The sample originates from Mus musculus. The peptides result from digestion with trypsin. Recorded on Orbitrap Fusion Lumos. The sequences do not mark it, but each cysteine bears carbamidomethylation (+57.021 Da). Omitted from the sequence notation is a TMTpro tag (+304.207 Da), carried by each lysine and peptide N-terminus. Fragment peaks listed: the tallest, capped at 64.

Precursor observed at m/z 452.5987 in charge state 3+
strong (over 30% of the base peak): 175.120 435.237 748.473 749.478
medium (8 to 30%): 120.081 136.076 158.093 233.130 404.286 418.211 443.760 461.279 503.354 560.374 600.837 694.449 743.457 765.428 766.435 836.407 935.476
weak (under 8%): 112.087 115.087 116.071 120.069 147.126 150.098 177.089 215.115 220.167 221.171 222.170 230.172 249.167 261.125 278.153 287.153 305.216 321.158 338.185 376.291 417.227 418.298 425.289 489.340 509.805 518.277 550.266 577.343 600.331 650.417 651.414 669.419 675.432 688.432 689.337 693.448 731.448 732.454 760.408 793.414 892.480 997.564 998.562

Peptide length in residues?
Residue count: 8.

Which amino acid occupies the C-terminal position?
Arginine, R.

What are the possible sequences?
VVFRDPYR
Confidence: 99%
Next best: none close

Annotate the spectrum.
175.120 → y1
338.185 → y2
435.237 → y3
550.266 → y4
404.286 → b1
503.354 → b2
650.417 → b3
461.279 → b5^2
509.805 → b6^2
158.093 → y1-NH3
321.158 → y2-NH3
417.227 → y3-H2O
418.211 → y3-NH3
689.337 → y5-NH3
836.407 → y6-NH3
935.476 → y7-NH3
376.291 → a1
233.130 → internal PY-CO
261.125 → internal PY
518.277 → internal VFRD
112.087 → immonium R-NH3
120.081 → immonium F
136.076 → immonium Y
305.216 → cleaved tag

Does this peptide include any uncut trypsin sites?
The chain stayed uncut after R4, which makes 1.

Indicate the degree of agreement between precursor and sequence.
Error in ppm: +4.5 (calculated m/z 452.5967).